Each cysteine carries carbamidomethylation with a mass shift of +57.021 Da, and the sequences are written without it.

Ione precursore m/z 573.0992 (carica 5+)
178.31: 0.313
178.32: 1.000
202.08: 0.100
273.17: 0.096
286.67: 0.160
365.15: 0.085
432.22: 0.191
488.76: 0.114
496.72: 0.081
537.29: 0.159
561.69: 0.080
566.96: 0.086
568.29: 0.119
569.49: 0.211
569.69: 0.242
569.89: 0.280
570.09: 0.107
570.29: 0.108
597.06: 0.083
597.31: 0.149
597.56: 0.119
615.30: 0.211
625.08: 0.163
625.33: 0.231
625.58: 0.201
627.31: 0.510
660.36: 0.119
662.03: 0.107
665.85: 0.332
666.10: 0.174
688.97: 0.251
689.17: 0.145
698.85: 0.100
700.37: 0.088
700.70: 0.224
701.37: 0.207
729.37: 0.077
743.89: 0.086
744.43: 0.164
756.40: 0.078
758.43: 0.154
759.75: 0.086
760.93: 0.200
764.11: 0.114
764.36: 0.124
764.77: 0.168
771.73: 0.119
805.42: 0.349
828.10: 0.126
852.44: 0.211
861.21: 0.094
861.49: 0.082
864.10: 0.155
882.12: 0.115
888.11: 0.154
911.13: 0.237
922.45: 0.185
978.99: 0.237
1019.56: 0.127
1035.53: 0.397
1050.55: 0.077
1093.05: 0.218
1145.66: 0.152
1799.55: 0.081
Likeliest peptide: NSYLGDPDFVKNPIEHLLDKNYAAK (fairly confident, 90%)
Mods: none; Calculated mass: 2860.4396 Da; Intensity explained: 39%; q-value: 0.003; Neutral mass: 2860.460 Da; Stretches of unproven order: L4-P7, F9-K11, N12-H16, N21-Y22, A23-K25
Identified fragments:
178.31: 0.313 none
178.32: 1.000 none
202.08: 0.100 b2
273.17: 0.096 z3
286.67: 0.160 none
365.15: 0.085 b3
432.22: 0.191 none
488.76: 0.114 none
496.72: 0.081 none
537.29: 0.159 z14^3
561.69: 0.080 none
566.96: 0.086 none
568.29: 0.119 none
569.49: 0.211 prec-18^5
569.69: 0.242 prec-17^5
569.89: 0.280 prec-17^5 isotope
570.09: 0.107 prec-17^5 2nd isotope
570.29: 0.108 prec-17^5 3rd isotope
597.06: 0.083 none
597.31: 0.149 none
597.56: 0.119 none
615.30: 0.211 c16^3
625.08: 0.163 none
625.33: 0.231 none
625.58: 0.201 none
627.31: 0.510 c11^2
660.36: 0.119 none
662.03: 0.107 z17^3
665.85: 0.332 none
666.10: 0.174 none
688.97: 0.251 none
689.17: 0.145 none
698.85: 0.100 none
700.37: 0.088 z18^3
700.70: 0.224 none
701.37: 0.207 none
729.37: 0.077 none
743.89: 0.086 none
744.43: 0.164 none
756.40: 0.078 none
758.43: 0.154 none
759.75: 0.086 none
760.93: 0.200 none
764.11: 0.114 none
764.36: 0.124 c7
764.77: 0.168 none
771.73: 0.119 c20^3
805.42: 0.349 z14^2
828.10: 0.126 none
852.44: 0.211 none
861.21: 0.094 none
861.49: 0.082 none
864.10: 0.155 c22^3
882.12: 0.115 none
888.11: 0.154 none
911.13: 0.237 z24^3
922.45: 0.185 c16^2
978.99: 0.237 c17^2
1019.56: 0.127 z9
1035.53: 0.397 c18^2
1050.55: 0.077 none
1093.05: 0.218 c19^2
1145.66: 0.152 none
1799.55: 0.081 none

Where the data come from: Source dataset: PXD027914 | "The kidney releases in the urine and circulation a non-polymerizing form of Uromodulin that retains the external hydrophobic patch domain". Immunoprecipitation with anti-THP+EHP antibody; urea denaturation, TCEP reduction, chloroacetamide alkylation, PNGase F deglycosylation, trypsin/LysC or chymotrypsin digestion, C18 cleanup; Orbitrap Fusion Lumos (CID or EThcD) or Exploris 480 with FAIMS. Conditions of this sample: organism: Homo sapiens; method: Orbitrap Fusion Lumos, trypsin digest, EThcD. Digestion was done with trypsin. Fragmentation mode: EThcD.